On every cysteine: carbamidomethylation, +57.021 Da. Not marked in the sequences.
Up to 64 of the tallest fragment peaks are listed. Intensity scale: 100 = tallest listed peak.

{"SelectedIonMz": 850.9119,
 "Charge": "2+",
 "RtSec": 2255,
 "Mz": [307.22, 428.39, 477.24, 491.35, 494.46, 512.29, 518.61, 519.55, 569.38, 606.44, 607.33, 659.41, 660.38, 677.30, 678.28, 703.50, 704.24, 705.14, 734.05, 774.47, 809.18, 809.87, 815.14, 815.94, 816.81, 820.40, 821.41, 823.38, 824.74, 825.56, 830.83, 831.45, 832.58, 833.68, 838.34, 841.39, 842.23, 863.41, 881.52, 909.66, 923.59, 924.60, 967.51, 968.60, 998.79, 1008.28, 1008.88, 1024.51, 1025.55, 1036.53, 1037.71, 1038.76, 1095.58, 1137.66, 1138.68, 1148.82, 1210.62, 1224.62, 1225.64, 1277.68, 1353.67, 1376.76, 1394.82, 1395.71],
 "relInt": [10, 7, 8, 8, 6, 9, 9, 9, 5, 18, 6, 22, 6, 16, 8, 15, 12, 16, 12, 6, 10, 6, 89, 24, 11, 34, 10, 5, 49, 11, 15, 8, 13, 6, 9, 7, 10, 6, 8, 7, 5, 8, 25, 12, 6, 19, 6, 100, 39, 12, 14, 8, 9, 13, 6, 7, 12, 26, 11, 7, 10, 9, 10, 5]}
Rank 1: FSLESLGFDVDAICK (prob. 99%)
PTMs: only the fixed ones
Mass error: -2.0 ppm
Intensity explained: 53%
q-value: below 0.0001
Peak identities: 307.22 -> y2 | 477.24 -> b4 | 491.35 -> y4 | 569.38 -> y10++ | 606.44 -> y5 | 607.33 -> y5 iso1 | 659.41 -> b6-H2O | 660.38 -> b6-H2O iso1 | 677.30 -> b6 | 678.28 -> b6 iso1 | 705.14 -> y6 | 734.05 -> y13++ | 820.40 -> y7 | 821.41 -> y7 iso1 | 842.23 -> p-H2O++ | 863.41 -> b8-H2O | 881.52 -> b8 | 967.51 -> y8 | 968.60 -> y8 iso1 | 1024.51 -> y9 | 1025.55 -> y9 iso1 | 1095.58 -> b10 | 1137.66 -> y10 | 1138.68 -> y10 iso1 | 1210.62 -> b11 | 1224.62 -> y11 | 1225.64 -> y11 iso1 | 1353.67 -> y12 | 1376.76 -> b13-H2O | 1394.82 -> b13 | 1395.71 -> b13 iso1

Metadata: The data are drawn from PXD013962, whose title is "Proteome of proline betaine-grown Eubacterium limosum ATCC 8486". This sample is of Eubacterium limosum origin. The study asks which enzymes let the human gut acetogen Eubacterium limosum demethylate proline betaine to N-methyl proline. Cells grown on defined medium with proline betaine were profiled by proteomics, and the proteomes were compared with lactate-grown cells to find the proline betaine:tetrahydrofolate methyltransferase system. Sample details: strain: ATCC 8486; material: cells; medium: defined medium with 50 mM proline betaine; treatment: growth substrate proline betaine. Peptides were produced with trypsin as the protease. Acquisition instrument: Orbitrap Fusion. Fragment masses are of low resolution, good to about 0.5 m/z.